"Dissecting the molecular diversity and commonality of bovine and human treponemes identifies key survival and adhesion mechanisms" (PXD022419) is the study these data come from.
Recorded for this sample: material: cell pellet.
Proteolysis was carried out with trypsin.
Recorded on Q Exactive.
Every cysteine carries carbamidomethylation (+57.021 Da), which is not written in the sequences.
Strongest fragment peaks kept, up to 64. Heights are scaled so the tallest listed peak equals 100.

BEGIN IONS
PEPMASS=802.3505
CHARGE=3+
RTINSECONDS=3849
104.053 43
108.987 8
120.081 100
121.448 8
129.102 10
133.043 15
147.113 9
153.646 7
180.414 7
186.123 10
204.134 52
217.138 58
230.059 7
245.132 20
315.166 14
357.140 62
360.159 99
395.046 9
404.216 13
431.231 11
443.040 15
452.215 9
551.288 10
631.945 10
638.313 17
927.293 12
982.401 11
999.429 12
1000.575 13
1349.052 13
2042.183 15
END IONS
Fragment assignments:
- imm. M, 104.053
- imm. F, 120.081
- y1-H2O, 129.102
- imm. C(cam), 133.043
- y1, 147.113
- y2-H2O, 186.123
- y2, 204.134
- a2, 217.138
- b2, 245.132
- y3-H2O, 315.166
- internal-PSGD, 357.140
- b3, 360.159
- y4, 404.216
- y5, 551.288
- y6, 638.313
- y9-NH3, 982.401
- y9, 999.429
Sequence: MLDVPSGDITDDFCNSSFAEGK
Certainty: 90%
Molecular formula: C101H153N25O39S2
Monoisotopic mass: 2404.0199 Da
Share of listed intensity explained: 79%
From protein: Maltodextrin-binding protein (HMPREF9195_02129, A0AA87NKD9)
Location: 237-258
Neutral mass: 2404.030 Da
Order taken from the database: M1-L2, V4-F13, C14-S16, A19-E20